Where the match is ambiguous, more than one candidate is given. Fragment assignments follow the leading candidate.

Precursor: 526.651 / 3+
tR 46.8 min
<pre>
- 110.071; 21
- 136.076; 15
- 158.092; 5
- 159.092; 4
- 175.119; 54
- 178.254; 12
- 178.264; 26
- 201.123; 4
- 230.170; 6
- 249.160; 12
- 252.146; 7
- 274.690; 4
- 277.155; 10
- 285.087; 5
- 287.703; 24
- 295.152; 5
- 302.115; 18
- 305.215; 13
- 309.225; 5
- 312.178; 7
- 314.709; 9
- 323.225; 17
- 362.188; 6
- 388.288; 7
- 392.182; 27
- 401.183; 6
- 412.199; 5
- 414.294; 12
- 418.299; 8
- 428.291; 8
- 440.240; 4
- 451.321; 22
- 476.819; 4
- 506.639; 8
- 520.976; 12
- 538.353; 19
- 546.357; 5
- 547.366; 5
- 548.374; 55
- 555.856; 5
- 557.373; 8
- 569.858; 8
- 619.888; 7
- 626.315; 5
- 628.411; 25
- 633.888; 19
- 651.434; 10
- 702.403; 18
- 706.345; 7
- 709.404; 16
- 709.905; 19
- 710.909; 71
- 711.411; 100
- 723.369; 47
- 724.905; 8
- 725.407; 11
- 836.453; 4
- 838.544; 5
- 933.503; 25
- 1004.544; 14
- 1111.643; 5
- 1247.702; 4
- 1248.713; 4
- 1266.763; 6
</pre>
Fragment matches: 175.119 -> y1 +R, 312.178 -> y2 +H, 440.240 -> y3 +Q, 626.315 -> y4 +W, 723.369 -> y5 +P, 362.188 -> y5++, 836.453 -> y6 +L, 933.503 -> y7 +P, 1004.544 -> y8 +A, 418.299 -> b1 +[+304.2071]-L, 287.703 -> b2++ +R, 323.225 -> b3++ +A, 428.291 -> b5++ +PL, 476.819 -> b6++ +P, 569.858 -> b7++ +W, 1266.763 -> b8 +Q, 633.888 -> b8++, 158.092 -> y1-NH3, 295.152 -> y2-NH3, 706.345 -> y5-NH3, 557.373 -> b2-NH3, 628.411 -> b3-NH3, 314.709 -> b3-NH3++, 838.544 -> b5-NH3, 520.976 -> prec-NH3+++, 412.199 -> PWQ internal, 110.071 -> imm H, 159.092 -> imm W, 305.215 -> tag ion
Rank 1: [+304.2071]-LRAPLPWQHR
Posterior probability: 0.99
Elemental formula: C67[13C]7H117N21[15N]2O15
Theoretical neutral mass: 1576.9275 Da
Intensity explained: 40%
Protein: Basement membrane-specific heparan sulfate proteoglycan core protein (Hspg2, Q05793)
Protein positions: 2569-2578
Neutral mass: 1576.931 Da
Order not shown by the fragments: none

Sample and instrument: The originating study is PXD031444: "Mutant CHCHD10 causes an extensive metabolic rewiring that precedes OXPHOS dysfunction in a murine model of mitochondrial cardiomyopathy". Sampled organism(s): Mus musculus. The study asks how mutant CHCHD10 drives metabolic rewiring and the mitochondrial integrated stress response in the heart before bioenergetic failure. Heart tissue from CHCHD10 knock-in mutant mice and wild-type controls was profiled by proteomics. Sample details: material: heart. Proteolysis was carried out with trypsin. MS2 spectra: HCD, acquired on Orbitrap Fusion Lumos.